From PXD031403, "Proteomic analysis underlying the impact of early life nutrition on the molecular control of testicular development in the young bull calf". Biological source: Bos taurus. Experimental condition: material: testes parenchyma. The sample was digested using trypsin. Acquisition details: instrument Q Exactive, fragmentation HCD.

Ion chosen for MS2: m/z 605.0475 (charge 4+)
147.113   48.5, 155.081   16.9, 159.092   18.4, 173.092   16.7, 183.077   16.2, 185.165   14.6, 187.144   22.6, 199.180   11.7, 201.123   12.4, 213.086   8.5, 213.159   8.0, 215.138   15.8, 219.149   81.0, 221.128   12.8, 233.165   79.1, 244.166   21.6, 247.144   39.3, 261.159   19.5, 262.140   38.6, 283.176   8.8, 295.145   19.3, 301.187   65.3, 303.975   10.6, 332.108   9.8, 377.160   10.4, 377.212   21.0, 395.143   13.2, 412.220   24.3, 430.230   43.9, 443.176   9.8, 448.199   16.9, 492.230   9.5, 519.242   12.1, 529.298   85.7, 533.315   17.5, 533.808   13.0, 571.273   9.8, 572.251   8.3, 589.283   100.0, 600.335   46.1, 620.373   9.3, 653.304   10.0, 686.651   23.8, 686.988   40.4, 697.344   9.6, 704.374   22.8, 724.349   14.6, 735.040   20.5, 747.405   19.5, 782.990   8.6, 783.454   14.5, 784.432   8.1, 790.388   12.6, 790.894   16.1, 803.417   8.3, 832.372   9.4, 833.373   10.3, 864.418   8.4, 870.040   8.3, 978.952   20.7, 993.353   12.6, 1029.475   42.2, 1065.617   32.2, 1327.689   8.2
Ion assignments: {"y1": 147.11, "a2": 219.15, "b2": 247.14, "int(TDD)": 332.11, "y8^2": 533.32, "y5": 620.37, "y16^3": 686.65, "y16^3 M+1": 686.99, "y17^3": 724.35, "y12^2": 790.39, "y12^2 M+1": 790.89, "y15^2": 978.95, "y16^2": 1029.48, "y8": 1065.62, "y10": 1327.69}
Top hit: VFITDDFHDMMPK[Carbamidomethyl]YLNFVK (prob. 0.75)
Measured neutral mass: 2416.161 Da